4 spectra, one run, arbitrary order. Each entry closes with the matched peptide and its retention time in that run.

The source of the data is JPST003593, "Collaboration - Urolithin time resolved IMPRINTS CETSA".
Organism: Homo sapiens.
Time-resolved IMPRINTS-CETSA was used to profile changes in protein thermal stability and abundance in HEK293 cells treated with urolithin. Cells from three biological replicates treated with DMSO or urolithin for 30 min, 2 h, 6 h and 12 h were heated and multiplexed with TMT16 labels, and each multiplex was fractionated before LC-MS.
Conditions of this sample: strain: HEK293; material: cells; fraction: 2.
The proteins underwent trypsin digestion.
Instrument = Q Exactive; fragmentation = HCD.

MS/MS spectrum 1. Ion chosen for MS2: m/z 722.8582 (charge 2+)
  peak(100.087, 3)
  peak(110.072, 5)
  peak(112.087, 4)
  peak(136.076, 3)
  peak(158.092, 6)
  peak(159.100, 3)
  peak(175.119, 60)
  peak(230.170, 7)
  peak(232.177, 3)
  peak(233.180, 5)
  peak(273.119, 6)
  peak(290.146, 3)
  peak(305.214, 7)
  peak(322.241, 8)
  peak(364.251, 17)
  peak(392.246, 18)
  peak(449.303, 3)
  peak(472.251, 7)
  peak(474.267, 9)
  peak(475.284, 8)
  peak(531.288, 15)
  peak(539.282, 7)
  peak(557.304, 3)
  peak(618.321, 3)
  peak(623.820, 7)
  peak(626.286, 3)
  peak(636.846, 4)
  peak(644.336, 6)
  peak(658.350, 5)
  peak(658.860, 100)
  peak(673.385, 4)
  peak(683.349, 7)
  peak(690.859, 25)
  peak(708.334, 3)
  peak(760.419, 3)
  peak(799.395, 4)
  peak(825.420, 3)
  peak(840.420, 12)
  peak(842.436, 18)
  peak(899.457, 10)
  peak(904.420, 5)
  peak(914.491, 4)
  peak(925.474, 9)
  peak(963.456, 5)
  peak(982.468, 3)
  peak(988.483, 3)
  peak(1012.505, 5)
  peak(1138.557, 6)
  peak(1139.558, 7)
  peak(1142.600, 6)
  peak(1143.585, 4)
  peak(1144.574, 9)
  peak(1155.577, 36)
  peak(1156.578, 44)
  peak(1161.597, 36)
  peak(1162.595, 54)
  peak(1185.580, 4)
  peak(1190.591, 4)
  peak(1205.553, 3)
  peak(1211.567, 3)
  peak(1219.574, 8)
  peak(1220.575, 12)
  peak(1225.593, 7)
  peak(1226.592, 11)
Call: [+304.2071]-SM[+15.9949]PTSM[+15.9949]ALDR [very high, 99%]
Fragment assignments: imm R-NH3 112.087, y1-NH3 158.092, y1 175.119, y2-NH3 273.119, y2 290.146, tag ion 305.214, a1 364.251, b1 392.246, y4 474.267, b2-CH4SO 475.284, b2 539.282, y5-CH4SO 557.304, b3-H2O 618.321, y6-CH4SO 644.336, b4-CH4SO 673.385, p-CH4SO^2 690.859, y6 708.334, b5-CH4SO 760.419, y8-CH4SO 842.436, b8 1155.577, b8 isotope 1156.578
tR = 29.0 min

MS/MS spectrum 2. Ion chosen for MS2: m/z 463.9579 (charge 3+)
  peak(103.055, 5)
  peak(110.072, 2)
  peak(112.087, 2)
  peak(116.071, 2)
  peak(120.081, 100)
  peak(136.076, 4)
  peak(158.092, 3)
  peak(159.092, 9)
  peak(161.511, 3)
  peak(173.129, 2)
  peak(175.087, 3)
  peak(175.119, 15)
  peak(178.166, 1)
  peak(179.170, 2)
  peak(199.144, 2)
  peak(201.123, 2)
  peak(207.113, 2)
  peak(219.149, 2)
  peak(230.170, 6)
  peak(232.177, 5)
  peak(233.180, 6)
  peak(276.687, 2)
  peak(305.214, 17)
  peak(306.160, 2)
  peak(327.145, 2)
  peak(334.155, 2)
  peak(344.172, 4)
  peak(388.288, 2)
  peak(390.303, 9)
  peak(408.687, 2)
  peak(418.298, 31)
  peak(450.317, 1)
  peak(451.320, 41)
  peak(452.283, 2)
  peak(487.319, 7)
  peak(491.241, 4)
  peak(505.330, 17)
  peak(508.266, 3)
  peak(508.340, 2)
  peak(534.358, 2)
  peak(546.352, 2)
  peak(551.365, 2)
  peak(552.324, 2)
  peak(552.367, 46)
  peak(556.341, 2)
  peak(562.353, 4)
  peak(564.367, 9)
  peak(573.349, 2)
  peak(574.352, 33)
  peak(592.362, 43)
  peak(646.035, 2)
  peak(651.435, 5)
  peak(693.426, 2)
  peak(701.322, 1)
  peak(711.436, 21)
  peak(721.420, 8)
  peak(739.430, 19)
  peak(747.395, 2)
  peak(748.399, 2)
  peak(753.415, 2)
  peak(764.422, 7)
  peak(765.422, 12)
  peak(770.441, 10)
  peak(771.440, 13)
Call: [+304.2071]-LSSFVTK[+304.2071] [high, 95%]
Fragment assignments: imm F 120.081, internal VT-CO 173.129, internal VT 201.123, y2^2 276.687, tag ion 305.214, a1 390.303, b1 418.298, y1 451.320, b2-H2O 487.319, b2 505.330, y2-H2O 534.358, y2 552.367, a3 564.367, b3-H2O 574.352, b3 592.362, y3 651.435, a4 711.436, b4-H2O 721.420, b4 739.430
tR = 51.6 min

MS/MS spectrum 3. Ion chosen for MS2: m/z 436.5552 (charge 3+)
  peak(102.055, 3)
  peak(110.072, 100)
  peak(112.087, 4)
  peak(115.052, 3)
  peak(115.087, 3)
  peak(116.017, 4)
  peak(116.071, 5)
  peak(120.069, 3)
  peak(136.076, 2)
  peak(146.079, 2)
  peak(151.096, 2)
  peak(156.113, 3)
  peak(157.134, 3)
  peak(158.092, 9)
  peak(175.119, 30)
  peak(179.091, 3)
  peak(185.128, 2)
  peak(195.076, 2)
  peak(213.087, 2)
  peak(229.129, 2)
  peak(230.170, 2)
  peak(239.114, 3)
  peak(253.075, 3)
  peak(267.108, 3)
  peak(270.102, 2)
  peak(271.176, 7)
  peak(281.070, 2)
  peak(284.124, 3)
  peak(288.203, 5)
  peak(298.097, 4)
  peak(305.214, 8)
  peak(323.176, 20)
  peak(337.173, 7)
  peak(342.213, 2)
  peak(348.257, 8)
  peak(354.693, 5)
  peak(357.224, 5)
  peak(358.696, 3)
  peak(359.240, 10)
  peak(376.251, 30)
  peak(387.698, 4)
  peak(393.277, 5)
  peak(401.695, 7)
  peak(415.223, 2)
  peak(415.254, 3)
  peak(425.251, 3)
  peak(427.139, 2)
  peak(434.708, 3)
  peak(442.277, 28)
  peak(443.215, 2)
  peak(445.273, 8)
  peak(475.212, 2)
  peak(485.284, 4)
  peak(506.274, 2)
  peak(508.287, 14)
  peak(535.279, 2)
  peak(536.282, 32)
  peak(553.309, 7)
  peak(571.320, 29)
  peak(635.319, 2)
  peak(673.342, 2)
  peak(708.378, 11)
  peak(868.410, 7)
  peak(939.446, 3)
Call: [+304.2071]-AC[+57.0215]HEM[+15.9949]ALR [very high, 99%]
Fragment assignments: imm E 102.055, imm H 110.072, imm R-NH3 112.087, internal AL-CO 157.134, y1-NH3 158.092, y1 175.119, internal AL 185.128, internal HE-CO 239.114, internal HE 267.108, internal C[+57.0215]H-CO 270.102, y2-NH3 271.176, y2 288.203, internal C[+57.0215]H 298.097, tag ion 305.214, b3^2 337.173, y3-NH3 342.213, a1 348.257, y3 359.240, b1 376.251, b4^2 401.695, p-CH4SO^3 415.223, internal C[+57.0215]HE 427.139, y4-CH4SO 442.277, b5^2 475.212, y4 506.274, a2 508.287, b2 536.282, y5-CH4SO 571.320, y5 635.319, b3 673.342, y6-CH4SO 708.378, y7-CH4SO 868.410
tR = 20.7 min

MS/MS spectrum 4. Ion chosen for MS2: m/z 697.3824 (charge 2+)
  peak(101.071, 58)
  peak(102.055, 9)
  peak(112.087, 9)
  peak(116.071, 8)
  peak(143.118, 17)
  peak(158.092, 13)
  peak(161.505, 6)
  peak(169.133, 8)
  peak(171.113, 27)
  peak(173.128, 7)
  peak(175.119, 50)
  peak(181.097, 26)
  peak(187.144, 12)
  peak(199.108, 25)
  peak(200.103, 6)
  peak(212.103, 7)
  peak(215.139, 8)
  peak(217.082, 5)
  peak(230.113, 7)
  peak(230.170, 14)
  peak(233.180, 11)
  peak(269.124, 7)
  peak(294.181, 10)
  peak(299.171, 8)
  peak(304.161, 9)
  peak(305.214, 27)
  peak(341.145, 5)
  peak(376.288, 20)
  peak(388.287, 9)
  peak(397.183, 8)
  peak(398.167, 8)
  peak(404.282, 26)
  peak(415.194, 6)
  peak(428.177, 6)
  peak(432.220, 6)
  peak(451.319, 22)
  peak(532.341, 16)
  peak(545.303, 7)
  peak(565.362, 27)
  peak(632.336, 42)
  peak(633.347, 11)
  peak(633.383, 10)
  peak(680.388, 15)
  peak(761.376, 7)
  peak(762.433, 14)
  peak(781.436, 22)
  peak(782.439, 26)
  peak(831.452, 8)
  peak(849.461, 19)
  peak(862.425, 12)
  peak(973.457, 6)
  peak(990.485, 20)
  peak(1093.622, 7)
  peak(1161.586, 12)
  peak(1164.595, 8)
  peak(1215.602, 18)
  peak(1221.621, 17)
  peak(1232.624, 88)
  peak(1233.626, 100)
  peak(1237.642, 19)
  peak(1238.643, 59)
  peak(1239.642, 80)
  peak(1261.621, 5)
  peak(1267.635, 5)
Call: [+304.2071]-VQTESLQER [very high, 99%]
Fragment assignments: imm Q 101.071, imm E 102.055, imm R-NH3 112.087, y1-NH3 158.092, y1 175.119, y2 304.161, tag ion 305.214, a1 376.288, b1 404.282, y3-NH3 415.194, y3 432.220, b2 532.341, y4 545.303, y5 632.336, b3 633.383, y6 761.376, b4 762.433, b5-H2O 831.452, b5 849.461, y7 862.425, y8-NH3 973.457, y8 990.485
tR = 32.6 min